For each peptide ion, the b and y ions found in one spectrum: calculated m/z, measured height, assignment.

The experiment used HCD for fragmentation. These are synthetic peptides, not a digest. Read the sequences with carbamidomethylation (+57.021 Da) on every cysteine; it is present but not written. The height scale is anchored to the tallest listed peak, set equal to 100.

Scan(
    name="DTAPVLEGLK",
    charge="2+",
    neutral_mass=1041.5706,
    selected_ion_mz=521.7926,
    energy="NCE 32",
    msms=[
    (147.113,3,"y1"),
    (217.082,17,"b2"),
    (288.119,2,"b3"),
    (317.218,9,"y3"),
    (378.237,72,"y7(2+)"),
    (413.755,7,"y8(2+)"),
    (446.261,8,"y4"),
    (559.345,25,"y5"),
    (658.413,17,"y6"),
    (755.466,100,"y7"),
    (826.503,27,"y8")
]
)

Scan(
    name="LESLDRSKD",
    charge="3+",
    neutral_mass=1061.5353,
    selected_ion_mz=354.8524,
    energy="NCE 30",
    msms=[
    (134.045,29,"y1"),
    (243.134,16,"b2"),
    (253.140,11,"y4(2+)"),
    (262.140,10,"y2"),
    (310.654,6,"y5(2+)"),
    (349.172,9,"y3"),
    (367.196,36,"y6(2+)"),
    (410.712,76,"y7(2+)"),
    (475.233,17,"y8(2+)"),
    (505.273,39,"y4"),
    (620.300,100,"y5"),
    (733.384,45,"y6"),
    (820.416,21,"y7")
]
)

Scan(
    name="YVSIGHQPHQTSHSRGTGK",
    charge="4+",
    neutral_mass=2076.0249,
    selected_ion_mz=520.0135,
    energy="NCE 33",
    msms=[
    (147.113,2,"y1"),
    (204.134,1,"y2"),
    (263.139,25,"b2"),
    (350.171,7,"b3"),
    (371.701,4,"y7(2+)"),
    (415.217,3,"y8(2+)"),
    (431.553,2,"y12(3+)"),
    (465.741,5,"y9(2+)"),
    (519.926,18,"y14(3+)"),
    (529.771,8,"y10(2+)"),
    (538.933,43,"y15(3+)"),
    (574.286,2,"b10(2+)"),
    (576.628,13,"y16(3+)"),
    (598.300,18,"y11(2+)"),
    (605.337,10,"y6"),
    (605.638,100,"y17(3+)"),
    (638.661,14,"y18(3+)"),
    (646.826,72,"y12(2+)"),
    (710.856,11,"y13(2+)"),
    (742.395,8,"y7"),
    (779.385,6,"y14(2+)"),
    (780.371,3,"b14(2+)"),
    (807.896,54,"y15(2+)"),
    (829.427,11,"y8"),
    (864.438,3,"y16(2+)"),
    (907.954,3,"y17(2+)"),
    (930.475,17,"y9"),
    (1058.534,8,"y10"),
    (1292.645,8,"y12")
]
)

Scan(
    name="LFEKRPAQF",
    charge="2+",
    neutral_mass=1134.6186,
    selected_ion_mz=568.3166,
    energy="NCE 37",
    msms=[
    (166.086,15,"y1"),
    (261.160,17,"b2"),
    (294.145,5,"y2"),
    (373.719,10,"y6(2+)"),
    (390.202,2,"b3"),
    (421.748,2,"b7(2+)"),
    (438.240,10,"y7(2+)"),
    (462.235,11,"y4"),
    (485.777,3,"b8(2+)"),
    (511.775,26,"y8(2+)"),
    (618.336,20,"y5"),
    (674.398,7,"b5"),
    (746.431,62,"y6"),
    (842.488,5,"b7"),
    (875.473,100,"y7"),
    (970.547,5,"b8"),
    (1022.542,36,"y8")
]
)

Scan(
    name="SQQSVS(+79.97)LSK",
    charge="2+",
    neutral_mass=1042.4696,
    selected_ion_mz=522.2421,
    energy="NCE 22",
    msms=[
    (147.113,4,"y1"),
    (216.098,100,"b2"),
    (234.145,8,"y2"),
    (344.156,21,"b3"),
    (347.229,3,"y3"),
    (414.697,6,"y7(2+)"),
    (431.188,6,"b4"),
    (478.726,7,"y8(2+)"),
    (514.227,30,"y4"),
    (530.257,3,"b5"),
    (613.296,7,"y5"),
    (700.328,40,"y6"),
    (828.386,30,"y7")
]
)

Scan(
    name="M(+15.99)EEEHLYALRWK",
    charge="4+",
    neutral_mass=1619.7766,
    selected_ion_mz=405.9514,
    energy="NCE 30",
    msms=[
    (147.113,32,"y1"),
    (277.085,1,"b2"),
    (301.692,9,"y4(2+)"),
    (317.192,3,"y7(3+)"),
    (333.192,10,"y2"),
    (337.211,36,"y5(2+)"),
    (362.878,25,"y8(3+)"),
    (405.893,14,"y9(3+)"),
    (406.128,13,"b3"),
    (418.742,90,"y6(2+)"),
    (448.907,3,"y10(3+)"),
    (475.285,55,"y7(2+)"),
    (489.293,22,"y3"),
    (535.170,23,"b4"),
    (543.814,22,"y8(2+)"),
    (602.377,64,"y4"),
    (608.335,7,"y9(2+)"),
    (673.414,100,"y5"),
    (836.478,43,"y6"),
    (949.562,7,"y7")
]
)

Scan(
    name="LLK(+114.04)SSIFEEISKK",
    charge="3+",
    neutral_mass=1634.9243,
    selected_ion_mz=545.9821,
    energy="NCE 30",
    msms=[
    (147.113,18,"y1"),
    (227.175,17,"b2"),
    (275.208,10,"y2"),
    (302.687,3,"y5(2+)"),
    (362.240,30,"y3"),
    (367.208,7,"y6(2+)"),
    (440.742,43,"y7(2+)"),
    (469.313,20,"b3"),
    (475.324,31,"y4"),
    (497.284,5,"y8(2+)"),
    (516.790,2,"b8(2+)"),
    (540.800,4,"y9(2+)"),
    (556.345,4,"b4"),
    (584.316,24,"y10(2+)"),
    (604.366,56,"y5"),
    (643.377,25,"b5"),
    (705.385,100,"y11(2+)"),
    (733.409,84,"y6"),
    (745.417,2,"b12(2+)"),
    (756.461,43,"b6"),
    (761.927,50,"y12(2+)"),
    (880.477,71,"y7"),
    (903.530,10,"b7"),
    (993.562,6,"y8"),
    (1032.572,4,"b8"),
    (1080.594,9,"y9"),
    (1161.615,3,"b9"),
    (1167.626,14,"y10")
]
)

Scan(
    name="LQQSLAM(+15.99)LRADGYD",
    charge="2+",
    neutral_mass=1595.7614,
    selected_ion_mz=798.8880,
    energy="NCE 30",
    msms=[
    (134.045,3,"y1"),
    (242.150,100,"b2"),
    (297.108,9,"y2"),
    (354.130,3,"y3"),
    (370.208,24,"b3"),
    (457.241,11,"b4"),
    (469.157,1,"y4"),
    (514.229,1,"y9(2+)"),
    (540.194,4,"y5"),
    (570.325,4,"b5"),
    (622.327,1,"b11(2+)"),
    (641.362,2,"b6"),
    (650.838,1,"b12(2+)"),
    (678.317,6,"y12(2+)"),
    (696.295,23,"y6"),
    (742.346,3,"y13(2+)"),
    (788.397,2,"b7"),
    (809.379,24,"y7"),
    (956.414,24,"y8"),
    (1027.451,53,"y9"),
    (1057.582,5,"b9"),
    (1128.619,2,"b10"),
    (1140.535,21,"y10"),
    (1227.567,46,"y11"),
    (1243.646,2,"b11"),
    (1300.668,2,"b12"),
    (1355.626,43,"y12")
]
)

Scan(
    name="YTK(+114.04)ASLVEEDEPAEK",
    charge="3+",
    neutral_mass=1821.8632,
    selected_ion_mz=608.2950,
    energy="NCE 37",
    msms=[
    (147.113,8,"y1"),
    (222.626,1,"y4(2+)"),
    (265.118,5,"b2"),
    (276.155,15,"y2"),
    (347.193,14,"y3"),
    (444.245,100,"y4"),
    (507.256,4,"b3"),
    (573.288,14,"y5"),
    (578.293,4,"b4"),
    (665.325,6,"b5"),
    (688.315,20,"y6"),
    (778.409,19,"b6"),
    (817.357,21,"y7"),
    (877.478,4,"b7"),
    (946.400,29,"y8"),
    (1045.468,5,"y9"),
    (1245.584,2,"y11")
]
)

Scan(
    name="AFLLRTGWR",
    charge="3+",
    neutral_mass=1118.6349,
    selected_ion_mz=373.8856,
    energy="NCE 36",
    msms=[
    (175.119,52,"y1"),
    (219.113,11,"b2"),
    (338.188,10,"y5(2+)"),
    (361.198,5,"y2"),
    (394.730,46,"y6(2+)"),
    (418.220,18,"y3"),
    (451.272,100,"y7(2+)"),
    (473.269,2,"b8(2+)"),
    (519.267,52,"y4"),
    (524.806,26,"y8(2+)")
]
)

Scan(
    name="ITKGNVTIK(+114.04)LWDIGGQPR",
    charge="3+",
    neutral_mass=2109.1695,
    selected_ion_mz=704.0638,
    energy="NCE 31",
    msms=[
    (175.119,8,"y1"),
    (215.139,17,"b2"),
    (272.172,18,"y2"),
    (314.182,4,"y6(2+)"),
    (457.252,16,"y4"),
    (514.273,82,"y5"),
    (535.322,13,"b9(2+)"),
    (591.864,5,"b10(2+)"),
    (613.367,26,"b6"),
    (627.357,69,"y6"),
    (642.346,13,"y10(2+)"),
    (684.904,5,"b11(2+)"),
    (714.414,16,"b7"),
    (742.384,99,"y7"),
    (749.412,5,"y12(2+)"),
    (827.499,19,"b8"),
    (928.464,100,"y8"),
    (948.526,15,"y16(2+)"),
    (999.050,9,"y17(2+)"),
    (1041.548,47,"y9"),
    (1069.636,15,"b9"),
    (1182.720,6,"b10"),
    (1283.686,13,"y10")
]
)

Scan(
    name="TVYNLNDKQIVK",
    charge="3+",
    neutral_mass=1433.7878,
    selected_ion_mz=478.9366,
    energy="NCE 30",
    msms=[
    (147.113,88,"y1"),
    (201.123,100,"b2"),
    (244.166,5,"y4(2+)"),
    (246.181,48,"y2"),
    (359.265,19,"y3"),
    (364.187,14,"b3"),
    (422.748,14,"y7(2+)"),
    (479.290,12,"y8(2+)"),
    (487.324,25,"y4"),
    (536.311,30,"y9(2+)"),
    (617.843,64,"y10(2+)"),
    (667.377,16,"y11(2+)"),
    (844.489,46,"y7"),
    (1071.616,29,"y9")
]
)

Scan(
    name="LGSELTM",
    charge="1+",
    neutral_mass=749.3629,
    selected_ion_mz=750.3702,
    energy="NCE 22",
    msms=[
    (150.058,3,"y1"),
    (171.113,1,"b2"),
    (251.106,3,"y2"),
    (258.145,2,"b3"),
    (364.190,7,"y3"),
    (387.187,41,"b4"),
    (493.233,4,"y4"),
    (500.271,100,"b5"),
    (580.265,6,"y5"),
    (601.319,82,"b6"),
    (637.286,3,"y6")
]
)